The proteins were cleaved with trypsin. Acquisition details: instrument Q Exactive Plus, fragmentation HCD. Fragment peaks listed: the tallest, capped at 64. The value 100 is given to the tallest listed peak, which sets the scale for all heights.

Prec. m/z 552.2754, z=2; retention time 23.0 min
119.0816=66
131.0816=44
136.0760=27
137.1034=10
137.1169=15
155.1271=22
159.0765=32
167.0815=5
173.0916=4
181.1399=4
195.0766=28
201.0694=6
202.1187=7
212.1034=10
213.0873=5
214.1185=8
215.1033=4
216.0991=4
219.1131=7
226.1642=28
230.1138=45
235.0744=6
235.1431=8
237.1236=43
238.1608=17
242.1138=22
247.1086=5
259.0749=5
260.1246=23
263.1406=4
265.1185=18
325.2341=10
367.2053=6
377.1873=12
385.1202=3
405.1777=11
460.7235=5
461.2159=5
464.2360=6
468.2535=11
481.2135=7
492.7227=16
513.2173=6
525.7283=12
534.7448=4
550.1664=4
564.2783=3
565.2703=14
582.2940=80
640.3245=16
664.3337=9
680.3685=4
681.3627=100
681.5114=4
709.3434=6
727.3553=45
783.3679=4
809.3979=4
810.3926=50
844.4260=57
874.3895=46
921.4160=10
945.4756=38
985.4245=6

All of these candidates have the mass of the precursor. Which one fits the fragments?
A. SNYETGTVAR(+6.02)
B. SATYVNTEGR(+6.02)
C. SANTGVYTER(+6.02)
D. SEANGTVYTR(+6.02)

Candidate B, SATYVNTEGR(+6.02).

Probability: 0.99
Explained peaks: 131.0816 a2, 136.0760 imm. Y, 159.0765 b2, 173.0916 internal AT, 181.1399 y1, 214.1185 internal VN, 216.0991 internal NT, 235.1431 internal YV-CO, 237.1236 internal TY-CO, 238.1608 y2, 242.1138 b3-H2O, 247.1086 internal TY-H2O, 260.1246 b3, 263.1406 internal YV, 265.1185 internal TY, 367.2053 y3, 405.1777 b4-H2O, 464.2360 y8-H2O^2+, 468.2535 y4, 564.2783 y5-H2O, 565.2703 y5-NH3, 582.2940 y5, 664.3337 y6-NH3, 681.3627 y6, 844.4260 y7, 945.4756 y8